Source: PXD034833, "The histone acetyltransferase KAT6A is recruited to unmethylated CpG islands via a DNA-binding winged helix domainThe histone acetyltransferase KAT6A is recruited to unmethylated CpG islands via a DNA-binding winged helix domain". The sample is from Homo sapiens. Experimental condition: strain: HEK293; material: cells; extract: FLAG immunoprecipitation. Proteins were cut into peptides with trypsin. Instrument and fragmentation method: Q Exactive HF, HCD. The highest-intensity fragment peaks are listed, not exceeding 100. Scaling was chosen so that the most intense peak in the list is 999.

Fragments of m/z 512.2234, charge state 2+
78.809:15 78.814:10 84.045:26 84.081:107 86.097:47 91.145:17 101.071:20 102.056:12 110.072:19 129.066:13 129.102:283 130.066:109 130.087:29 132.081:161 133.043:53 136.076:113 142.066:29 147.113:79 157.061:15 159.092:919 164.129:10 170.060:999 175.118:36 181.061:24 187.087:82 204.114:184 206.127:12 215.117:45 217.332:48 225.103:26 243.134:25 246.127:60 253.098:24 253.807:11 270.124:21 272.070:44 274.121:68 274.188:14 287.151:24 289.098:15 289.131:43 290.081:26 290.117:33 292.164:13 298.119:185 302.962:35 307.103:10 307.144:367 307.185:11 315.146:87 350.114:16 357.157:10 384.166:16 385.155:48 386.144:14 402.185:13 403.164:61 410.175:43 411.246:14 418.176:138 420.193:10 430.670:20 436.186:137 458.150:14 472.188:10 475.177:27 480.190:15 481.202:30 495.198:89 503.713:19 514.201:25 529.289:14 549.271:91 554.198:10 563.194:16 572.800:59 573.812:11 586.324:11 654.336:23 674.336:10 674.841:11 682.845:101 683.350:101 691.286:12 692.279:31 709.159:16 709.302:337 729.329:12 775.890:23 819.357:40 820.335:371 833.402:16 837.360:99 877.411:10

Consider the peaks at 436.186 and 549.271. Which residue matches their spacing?
The gap amounts to 113.085; the matching residue is leucine or isoleucine (L/I) at residue mass 113.084.

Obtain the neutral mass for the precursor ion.
Take the m/z, subtract 1.00728, multiply what remains by 2, and you get 1022.432 Da.

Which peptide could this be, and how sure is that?
WQC(+57.02)IEC(+57.02)K 99%

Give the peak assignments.
84.05 is imm E-H2O; 84.08 is imm K-NH3; 86.10 is imm L/I; 101.07 is imm Q; 102.06 is imm E; 129.10 is y(1)-H2O; 130.09 is y(1)-NH3; 133.04 is imm C(cam); 147.11 is y(1); 159.09 is imm W; 243.13 is internal-IE; 246.13 is internal-C(+57.02)I-CO; 272.07 is internal-EC(+57.02)-H2O; 274.12 is internal-C(+57.02)I; 287.15 is a(2); 289.10 is internal-QC(+57.02); 289.13 is y(2)-H2O; 290.08 is internal-EC(+57.02); 290.12 is y(2)-NH3; 298.12 is b(2)-NH3; 307.14 is y(2); 315.15 is b(2); 385.16 is internal-C(+57.02)IE-H2O; 403.16 is internal-C(+57.02)IE; 410.18 is y(6)-H2O(2+); 418.18 is y(3)-H2O; 436.19 is y(3); 458.15 is b(3)-NH3; 475.18 is b(3); 503.71 is prec-NH3(2+); 549.27 is y(4); 563.19 is internal-C(+57.02)IEC(+57.02); 691.29 is y(5)-H2O; 692.28 is y(5)-NH3; 709.30 is y(5); 819.36 is y(6)-H2O; 820.34 is y(6)-NH3; 837.36 is y(6)

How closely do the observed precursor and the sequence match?
By calculation the m/z is 512.2230, which means an error of +0.9 ppm.

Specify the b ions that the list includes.
b2 and b3.

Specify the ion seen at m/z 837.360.
Ion y(6) is the peak at m/z 837.360: the last 6 residues (QCIECK), charge 1+.

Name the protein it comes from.
Zinc finger protein neuro-d4 (DPF1, Q92782), residues 320 to 326; it is shared, with other genes numbering 4.